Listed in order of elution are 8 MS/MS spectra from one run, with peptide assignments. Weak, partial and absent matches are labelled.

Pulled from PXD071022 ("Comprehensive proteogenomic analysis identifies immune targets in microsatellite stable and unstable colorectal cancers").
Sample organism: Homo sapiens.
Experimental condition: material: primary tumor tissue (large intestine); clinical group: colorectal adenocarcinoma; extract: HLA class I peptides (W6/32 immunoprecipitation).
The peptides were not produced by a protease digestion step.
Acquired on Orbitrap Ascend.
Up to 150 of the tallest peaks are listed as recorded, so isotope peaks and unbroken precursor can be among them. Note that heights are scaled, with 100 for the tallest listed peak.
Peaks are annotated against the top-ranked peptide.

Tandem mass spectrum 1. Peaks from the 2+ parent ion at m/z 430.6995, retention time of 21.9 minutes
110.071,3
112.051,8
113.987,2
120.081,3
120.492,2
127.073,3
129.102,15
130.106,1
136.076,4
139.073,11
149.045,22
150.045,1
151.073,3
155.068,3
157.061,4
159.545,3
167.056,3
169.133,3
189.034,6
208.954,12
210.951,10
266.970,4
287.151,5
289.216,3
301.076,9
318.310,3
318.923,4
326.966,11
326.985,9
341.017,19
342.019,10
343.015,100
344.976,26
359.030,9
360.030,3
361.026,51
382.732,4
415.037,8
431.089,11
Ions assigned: no assignments
Ranked matches: no reliable match

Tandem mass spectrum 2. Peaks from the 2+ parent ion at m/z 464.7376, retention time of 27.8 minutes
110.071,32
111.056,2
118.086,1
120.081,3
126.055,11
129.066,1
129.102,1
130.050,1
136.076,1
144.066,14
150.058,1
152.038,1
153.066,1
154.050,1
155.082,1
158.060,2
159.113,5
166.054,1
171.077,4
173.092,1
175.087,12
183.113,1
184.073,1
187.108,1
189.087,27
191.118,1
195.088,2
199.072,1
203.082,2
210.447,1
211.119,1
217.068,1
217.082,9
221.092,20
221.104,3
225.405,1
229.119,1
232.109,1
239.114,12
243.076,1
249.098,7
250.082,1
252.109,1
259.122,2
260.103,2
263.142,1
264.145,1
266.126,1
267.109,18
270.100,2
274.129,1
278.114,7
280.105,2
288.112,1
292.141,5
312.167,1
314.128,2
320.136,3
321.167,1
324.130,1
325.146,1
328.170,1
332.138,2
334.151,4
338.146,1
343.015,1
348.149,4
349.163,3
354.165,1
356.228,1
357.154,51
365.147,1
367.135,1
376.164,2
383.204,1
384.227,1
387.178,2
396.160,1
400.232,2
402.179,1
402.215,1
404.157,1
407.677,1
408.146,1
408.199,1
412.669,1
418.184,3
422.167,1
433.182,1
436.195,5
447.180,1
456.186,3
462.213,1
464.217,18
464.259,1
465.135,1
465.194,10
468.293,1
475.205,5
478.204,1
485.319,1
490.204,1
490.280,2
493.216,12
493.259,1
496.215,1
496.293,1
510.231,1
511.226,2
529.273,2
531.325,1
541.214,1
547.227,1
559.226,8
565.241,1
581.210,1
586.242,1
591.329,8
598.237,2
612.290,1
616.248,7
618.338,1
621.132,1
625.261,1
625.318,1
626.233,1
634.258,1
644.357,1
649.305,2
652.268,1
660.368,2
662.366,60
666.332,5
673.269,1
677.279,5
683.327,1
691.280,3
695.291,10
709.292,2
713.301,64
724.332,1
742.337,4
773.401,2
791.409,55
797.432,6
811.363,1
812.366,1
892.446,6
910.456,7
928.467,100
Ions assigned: 110.07 [imm. H]; 150.06 [y1]; 239.11 [a2]; 249.10 [b2-H2O]; 263.14 [y2]; 264.15 [y2 isotope]; 267.11 [b2]; 320.14 [b3-H2O]; 338.15 [b3]; 400.23 [int. ATAR]; 402.22 [y3-NH3]; 490.28 [y4]; 510.23 [b5]; 591.33 [y5]; 644.36 [y6-H2O]; 649.31 [b6-NH3]; 662.37 [y6]; 666.33 [b6]; 773.40 [y7-H2O]; 791.41 [y7]; 928.47 [precursor]
Ranked matches: {"HEATARLM": "secure"}
Bond coverage: 7 of 7; Source protein: Sterol regulatory element-binding protein 1 (SREBF1, P36956)

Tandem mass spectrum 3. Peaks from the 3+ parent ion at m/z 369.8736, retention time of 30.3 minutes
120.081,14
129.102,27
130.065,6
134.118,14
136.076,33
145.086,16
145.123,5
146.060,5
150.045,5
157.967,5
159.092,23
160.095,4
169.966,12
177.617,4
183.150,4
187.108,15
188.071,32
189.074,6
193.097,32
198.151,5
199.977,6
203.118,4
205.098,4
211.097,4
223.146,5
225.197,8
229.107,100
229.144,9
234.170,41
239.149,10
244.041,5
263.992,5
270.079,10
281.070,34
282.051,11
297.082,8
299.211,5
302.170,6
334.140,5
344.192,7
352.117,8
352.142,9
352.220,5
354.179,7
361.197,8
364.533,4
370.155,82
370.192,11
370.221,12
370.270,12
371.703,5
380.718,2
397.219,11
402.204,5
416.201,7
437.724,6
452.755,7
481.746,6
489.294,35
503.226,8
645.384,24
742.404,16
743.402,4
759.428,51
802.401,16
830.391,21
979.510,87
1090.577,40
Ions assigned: 136.08 [imm. Y]; 159.09 [imm. W]; 160.10 [imm. W isotope]; 205.10 [y1]; 361.20 [y2]; 371.70 [y6-NH3 2+]; 481.75 [y8-NH3 2+]; 489.29 [y3]; 503.23 [b5-NH3]; 645.38 [y5]; 742.40 [y6-NH3]; 743.40 [y6-NH3 isotope]; 759.43 [y6]; 979.51 [y8]
Ranked matches: {"KGYNGVKRW": "secure"}
Bond coverage: 6 of 8; Source protein: Sentrin-specific protease 5 (SENP5, Q96HI0)

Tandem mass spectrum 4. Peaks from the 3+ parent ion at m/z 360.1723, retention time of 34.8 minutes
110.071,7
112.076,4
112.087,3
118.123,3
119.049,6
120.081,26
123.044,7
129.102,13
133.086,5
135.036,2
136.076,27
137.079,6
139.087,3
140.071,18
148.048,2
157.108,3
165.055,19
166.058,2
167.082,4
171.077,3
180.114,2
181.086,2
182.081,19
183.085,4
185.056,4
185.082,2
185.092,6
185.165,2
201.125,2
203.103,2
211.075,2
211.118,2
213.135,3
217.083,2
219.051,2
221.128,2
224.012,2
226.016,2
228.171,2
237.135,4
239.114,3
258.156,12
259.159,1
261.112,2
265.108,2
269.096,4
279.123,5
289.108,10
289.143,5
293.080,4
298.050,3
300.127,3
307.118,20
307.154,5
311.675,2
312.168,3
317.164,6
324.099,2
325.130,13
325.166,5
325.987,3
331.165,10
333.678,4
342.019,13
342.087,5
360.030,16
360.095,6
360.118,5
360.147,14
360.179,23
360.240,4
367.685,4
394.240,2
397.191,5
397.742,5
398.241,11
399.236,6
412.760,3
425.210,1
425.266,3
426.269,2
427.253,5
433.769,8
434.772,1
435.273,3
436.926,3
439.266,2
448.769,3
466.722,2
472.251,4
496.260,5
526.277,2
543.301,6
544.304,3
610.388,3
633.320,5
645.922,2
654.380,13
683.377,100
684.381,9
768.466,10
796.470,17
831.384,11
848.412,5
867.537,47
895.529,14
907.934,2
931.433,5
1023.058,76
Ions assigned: 110.07 [imm. H]; 120.08 [imm. F]; 203.10 [a2]; 269.10 [y2]; 317.16 [y5 2+]; 367.69 [y6 2+]; 397.19 [y3]; 466.72 [y8-NH3 2+]; 496.26 [y4]; 633.32 [y5]; 831.38 [y7-NH3]; 848.41 [y7]
Ranked matches: {"ETNTHVKCF": "probable"}
Bond coverage: 6 of 8; Source protein: Tropomodulin-3 (TMOD3, Q9NYL9)

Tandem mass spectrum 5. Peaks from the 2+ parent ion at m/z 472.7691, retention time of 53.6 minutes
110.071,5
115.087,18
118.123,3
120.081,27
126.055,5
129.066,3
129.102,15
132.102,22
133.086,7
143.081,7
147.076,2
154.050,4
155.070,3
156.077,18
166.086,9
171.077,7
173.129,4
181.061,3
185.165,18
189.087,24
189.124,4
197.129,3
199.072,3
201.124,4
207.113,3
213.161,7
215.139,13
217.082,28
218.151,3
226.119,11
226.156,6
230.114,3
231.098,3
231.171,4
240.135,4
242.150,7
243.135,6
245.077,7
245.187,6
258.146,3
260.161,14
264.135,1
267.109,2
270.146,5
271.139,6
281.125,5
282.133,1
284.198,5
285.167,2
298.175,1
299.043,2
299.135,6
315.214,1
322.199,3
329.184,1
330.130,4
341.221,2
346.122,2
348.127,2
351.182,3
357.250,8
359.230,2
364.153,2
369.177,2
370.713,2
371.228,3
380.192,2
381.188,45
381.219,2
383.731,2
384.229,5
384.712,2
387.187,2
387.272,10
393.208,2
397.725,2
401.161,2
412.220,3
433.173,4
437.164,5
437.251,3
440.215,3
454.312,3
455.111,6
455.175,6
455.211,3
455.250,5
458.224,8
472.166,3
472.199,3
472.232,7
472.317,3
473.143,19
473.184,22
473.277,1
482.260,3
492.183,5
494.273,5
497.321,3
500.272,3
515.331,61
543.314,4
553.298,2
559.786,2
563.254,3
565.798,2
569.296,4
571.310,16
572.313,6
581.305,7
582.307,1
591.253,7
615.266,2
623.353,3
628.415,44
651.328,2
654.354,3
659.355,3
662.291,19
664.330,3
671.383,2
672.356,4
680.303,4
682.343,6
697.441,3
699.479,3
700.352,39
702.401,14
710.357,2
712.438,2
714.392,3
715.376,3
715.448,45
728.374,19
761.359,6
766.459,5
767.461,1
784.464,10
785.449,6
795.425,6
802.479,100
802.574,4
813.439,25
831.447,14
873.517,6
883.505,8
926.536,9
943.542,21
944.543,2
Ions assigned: 132.10 [y1]; 215.14 [a2]; 243.14 [b2]; 245.19 [y2]; 371.23 [b3]; 482.26 [b4-H2O]; 500.27 [b4]; 543.31 [a5]; 553.30 [b5-H2O]; 571.31 [b5]; 572.31 [b5 isotope]; 672.36 [a6]; 682.34 [b6-H2O]; 700.35 [b6]; 702.40 [y6]; 795.43 [b7-H2O]; 813.44 [b7]; 831.45 [y7]
Ranked matches: {"IEKEAEIL": "probable"}
Bond coverage: 7 of 7; Source protein: Mitogen-activated protein kinase kinase kinase 20 (MAP3K20, Q9NYL2)
Probable co-eluting peptide: AASSIQRVL, charge 2, m/z 472.78; its peaks: 143.08 [b2]; 230.11 [b3]; 231.17 [y2]; 387.27 [y3]; 515.33 [y4]; 628.42 [y5]; 714.39 [b7]; 715.45 [y6]; 802.48 [y7]; 873.52 [y8]

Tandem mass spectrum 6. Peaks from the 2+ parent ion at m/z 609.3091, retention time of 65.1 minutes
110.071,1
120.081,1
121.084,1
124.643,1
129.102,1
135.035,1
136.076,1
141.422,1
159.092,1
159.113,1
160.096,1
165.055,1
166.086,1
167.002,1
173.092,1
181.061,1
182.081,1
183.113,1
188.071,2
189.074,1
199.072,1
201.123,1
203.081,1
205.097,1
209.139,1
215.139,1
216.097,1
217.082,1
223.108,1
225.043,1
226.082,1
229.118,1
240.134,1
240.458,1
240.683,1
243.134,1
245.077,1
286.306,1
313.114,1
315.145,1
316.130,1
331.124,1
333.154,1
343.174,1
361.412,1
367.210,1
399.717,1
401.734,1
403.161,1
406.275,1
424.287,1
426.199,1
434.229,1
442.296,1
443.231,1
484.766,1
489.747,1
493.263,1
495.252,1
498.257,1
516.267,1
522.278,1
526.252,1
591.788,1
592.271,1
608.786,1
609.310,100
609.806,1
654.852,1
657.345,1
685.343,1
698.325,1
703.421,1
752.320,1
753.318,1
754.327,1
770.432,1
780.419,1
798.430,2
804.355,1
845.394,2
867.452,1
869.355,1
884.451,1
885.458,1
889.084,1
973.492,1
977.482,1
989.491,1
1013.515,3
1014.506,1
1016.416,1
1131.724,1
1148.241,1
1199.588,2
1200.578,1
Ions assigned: 110.07 [imm. H]; 136.08 [imm. Y]; 159.09 [imm. W]; 160.10 [imm. W isotope]; 201.12 [a2]; 205.10 [y1]; 229.12 [b2]; 315.15 [y2-H2O]; 316.13 [y2-NH3]; 333.15 [y2]; 343.17 [b5 2+]; 367.21 [b3-H2O]; 399.72 [b6 2+]; 403.16 [y3-NH3]; 434.23 [b7-H2O 2+]; 443.23 [b7 2+]; 495.25 [y7 2+]; 498.26 [b8-H2O 2+]; 522.28 [b4]; 609.31 [precursor 2+]; 609.81 [precursor 2+ isotope]; 657.35 [a5]; 685.34 [b5]; 770.43 [a6]; 780.42 [b6-H2O]; 798.43 [b6]; 867.45 [b7-H2O]; 885.46 [b7]; 989.49 [y7]; 1013.52 [b8]
Ranked matches: {"EVRHYLSQW": "secure"}
Bond coverage: 6 of 8; Source protein: Signal transducer and activator of transcription 5B (STAT5B, P51692)

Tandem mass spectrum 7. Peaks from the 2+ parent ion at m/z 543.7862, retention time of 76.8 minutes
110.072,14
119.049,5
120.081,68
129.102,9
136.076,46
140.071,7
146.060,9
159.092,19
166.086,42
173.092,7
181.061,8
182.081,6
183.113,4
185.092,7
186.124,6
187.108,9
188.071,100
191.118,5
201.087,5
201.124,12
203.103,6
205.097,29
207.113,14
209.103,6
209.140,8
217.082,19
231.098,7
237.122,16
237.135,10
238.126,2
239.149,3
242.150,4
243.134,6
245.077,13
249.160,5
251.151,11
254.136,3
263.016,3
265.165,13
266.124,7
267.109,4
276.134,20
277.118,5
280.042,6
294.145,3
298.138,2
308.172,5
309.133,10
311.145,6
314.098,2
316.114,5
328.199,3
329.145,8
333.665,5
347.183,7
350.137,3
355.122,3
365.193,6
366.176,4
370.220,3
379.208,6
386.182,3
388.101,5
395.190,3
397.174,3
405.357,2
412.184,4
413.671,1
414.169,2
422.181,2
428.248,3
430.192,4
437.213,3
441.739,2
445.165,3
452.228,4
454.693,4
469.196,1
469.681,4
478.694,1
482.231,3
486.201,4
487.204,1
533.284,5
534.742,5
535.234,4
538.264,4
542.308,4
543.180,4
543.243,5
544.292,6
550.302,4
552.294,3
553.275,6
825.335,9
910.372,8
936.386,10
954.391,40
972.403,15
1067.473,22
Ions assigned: no assignments
Ranked matches: no confident match

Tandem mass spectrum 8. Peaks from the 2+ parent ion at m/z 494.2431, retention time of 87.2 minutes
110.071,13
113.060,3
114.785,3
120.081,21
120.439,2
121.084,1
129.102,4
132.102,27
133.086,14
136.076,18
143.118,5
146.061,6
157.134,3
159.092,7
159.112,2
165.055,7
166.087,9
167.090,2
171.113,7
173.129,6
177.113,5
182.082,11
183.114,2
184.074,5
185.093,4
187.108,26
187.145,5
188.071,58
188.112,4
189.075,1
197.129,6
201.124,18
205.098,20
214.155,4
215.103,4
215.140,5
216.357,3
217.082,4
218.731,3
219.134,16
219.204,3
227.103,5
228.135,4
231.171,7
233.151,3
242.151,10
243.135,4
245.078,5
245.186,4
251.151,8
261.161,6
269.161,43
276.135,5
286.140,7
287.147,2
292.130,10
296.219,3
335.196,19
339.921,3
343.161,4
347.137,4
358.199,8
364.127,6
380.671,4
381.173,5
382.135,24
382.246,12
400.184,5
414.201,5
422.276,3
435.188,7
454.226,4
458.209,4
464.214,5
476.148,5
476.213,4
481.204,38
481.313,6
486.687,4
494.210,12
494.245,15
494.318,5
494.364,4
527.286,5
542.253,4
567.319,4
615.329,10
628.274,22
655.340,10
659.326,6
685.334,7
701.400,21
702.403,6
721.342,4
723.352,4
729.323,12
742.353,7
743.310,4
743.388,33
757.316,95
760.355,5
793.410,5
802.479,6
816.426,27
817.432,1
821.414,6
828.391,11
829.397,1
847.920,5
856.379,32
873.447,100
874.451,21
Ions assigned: 110.07 [imm. H]; 120.08 [imm. F]; 121.08 [imm. F isotope]; 132.10 [y1]; 217.08 [a2]; 231.17 [y2]; 245.08 [b2]; 364.13 [b3-H2O]; 382.14 [b3]; 481.20 [b4]; 494.25 [precursor 2+]; 628.27 [b5]; 729.32 [a6]; 757.32 [b6]; 828.39 [a7]; 829.40 [a7 isotope]; 856.38 [b7]
Ranked matches: {"DEHVFEVI": "probable"}
Bond coverage: 6 of 7; Source protein: Epoxide hydrolase 1 (EPHX1, P07099)